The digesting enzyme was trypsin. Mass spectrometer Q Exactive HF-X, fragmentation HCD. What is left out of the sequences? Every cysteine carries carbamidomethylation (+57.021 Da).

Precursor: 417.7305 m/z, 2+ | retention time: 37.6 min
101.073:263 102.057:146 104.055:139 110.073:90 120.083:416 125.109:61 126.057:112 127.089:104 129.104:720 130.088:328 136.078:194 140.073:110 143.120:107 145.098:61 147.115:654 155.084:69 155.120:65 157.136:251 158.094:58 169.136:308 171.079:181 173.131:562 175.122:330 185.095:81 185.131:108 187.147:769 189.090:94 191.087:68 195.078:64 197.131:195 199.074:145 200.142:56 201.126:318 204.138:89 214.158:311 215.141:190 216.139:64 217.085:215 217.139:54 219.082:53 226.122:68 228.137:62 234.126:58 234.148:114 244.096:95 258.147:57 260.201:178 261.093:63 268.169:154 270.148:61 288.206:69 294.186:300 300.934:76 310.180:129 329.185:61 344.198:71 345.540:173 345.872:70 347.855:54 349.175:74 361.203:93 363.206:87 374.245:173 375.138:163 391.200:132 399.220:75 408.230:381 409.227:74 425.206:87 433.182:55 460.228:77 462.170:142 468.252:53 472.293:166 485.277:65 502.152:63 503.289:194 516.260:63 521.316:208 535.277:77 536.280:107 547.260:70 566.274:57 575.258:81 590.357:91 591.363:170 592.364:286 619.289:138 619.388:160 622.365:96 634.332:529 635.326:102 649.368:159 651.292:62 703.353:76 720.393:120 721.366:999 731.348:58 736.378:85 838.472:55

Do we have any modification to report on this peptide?
No modification to report.

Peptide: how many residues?
A total of 7 residues.

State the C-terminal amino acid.
Residue: lysine (K).

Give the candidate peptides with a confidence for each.
LSMENIK (firm, 99%)

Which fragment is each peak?
mz,ion
102.057,Imm-E
104.055,Imm-M
129.104,y1-H2O
130.088,y1-NH3
147.115,y1
173.131,a2
201.126,b2
260.201,y2
374.245,y3
375.138,internal MEN
462.170,internal SMEN
485.277,y4-H2O
503.289,y4
547.260,a5
575.258,b5
634.332,y5
703.353,y6-H2O
721.366,y6

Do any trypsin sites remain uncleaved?
Count: 0.

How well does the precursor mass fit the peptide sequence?
The calculated m/z is 417.7231, so the error is +17.7 ppm.

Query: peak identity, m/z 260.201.
The peak at m/z 260.201 belongs to y2, i.e. the last 2 residues (IK), charge 1+.